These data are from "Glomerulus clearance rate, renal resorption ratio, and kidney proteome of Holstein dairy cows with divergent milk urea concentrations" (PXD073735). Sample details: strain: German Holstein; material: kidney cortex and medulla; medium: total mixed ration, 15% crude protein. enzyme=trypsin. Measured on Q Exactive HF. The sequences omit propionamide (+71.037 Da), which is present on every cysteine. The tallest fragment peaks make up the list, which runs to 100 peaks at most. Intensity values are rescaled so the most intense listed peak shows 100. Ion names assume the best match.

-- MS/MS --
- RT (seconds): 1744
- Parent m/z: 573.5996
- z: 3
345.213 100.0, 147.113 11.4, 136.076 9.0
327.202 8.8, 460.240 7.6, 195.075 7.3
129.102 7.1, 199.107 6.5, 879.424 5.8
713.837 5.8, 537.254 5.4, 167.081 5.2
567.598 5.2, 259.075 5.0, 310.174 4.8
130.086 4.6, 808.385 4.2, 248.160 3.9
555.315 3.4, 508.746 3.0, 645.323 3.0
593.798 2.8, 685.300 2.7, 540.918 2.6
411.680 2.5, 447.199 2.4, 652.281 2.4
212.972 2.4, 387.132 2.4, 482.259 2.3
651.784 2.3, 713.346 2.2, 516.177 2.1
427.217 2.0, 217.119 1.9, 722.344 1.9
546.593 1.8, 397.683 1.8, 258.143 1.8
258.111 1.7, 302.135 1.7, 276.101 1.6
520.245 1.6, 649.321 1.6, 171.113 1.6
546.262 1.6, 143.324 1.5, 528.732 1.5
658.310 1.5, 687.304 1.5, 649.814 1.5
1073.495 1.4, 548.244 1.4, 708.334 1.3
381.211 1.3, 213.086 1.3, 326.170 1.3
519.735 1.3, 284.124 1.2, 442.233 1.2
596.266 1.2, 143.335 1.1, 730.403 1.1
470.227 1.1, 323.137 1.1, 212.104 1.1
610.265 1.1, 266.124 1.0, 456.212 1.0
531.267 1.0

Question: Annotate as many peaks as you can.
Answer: 129.102 y1-H2O, 130.086 y1-NH3, 136.076 immonium Y, 147.113 y1, 212.104 b2-CH4SO, 259.075 b2-NH3, 266.124 int. GHA, 276.101 b2, 310.174 y2, 381.211 y3, 387.132 b3-NH3, 411.680 b7-H2O^2+, 447.199 b8-H2O^2+, 456.212 b8^2+, 482.259 y4, 508.746 y8^2+, 516.177 b4-NH3, 528.732 b9-H2O^2+, 537.254 y9^2+, 567.598 prec-H2O^3+, 593.798 y10^2+, 610.265 b10-H2O^2+, 645.323 y5, 649.321 y11-H2O^2+, 649.814 y11-NH3^2+, 658.310 y11^2+, 685.300 b6-H2O, 713.346 y12-H2O^2+, 713.837 y12-NH3^2+, 722.344 y12^2+, 808.385 y6, 879.424 y7, 1073.495 y9

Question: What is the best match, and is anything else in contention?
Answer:
1) QM[Oxidation]QEIGHAYYTAYK: firm, 99%

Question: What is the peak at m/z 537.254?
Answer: The peak at m/z 537.254 is assigned to y9^2+, which represents the last 9 residues (GHAYYTAYK), charge 2+.

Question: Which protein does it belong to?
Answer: Annexin A3 (ANXA3, Q3SWX7), residues 124 to 137 (shared; other genes: 1).

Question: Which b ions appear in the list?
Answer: b2 and b8.

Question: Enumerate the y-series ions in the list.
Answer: y1, y2, y3, y4, y5, y6, y7, y8, y9, y10, y11 and y12.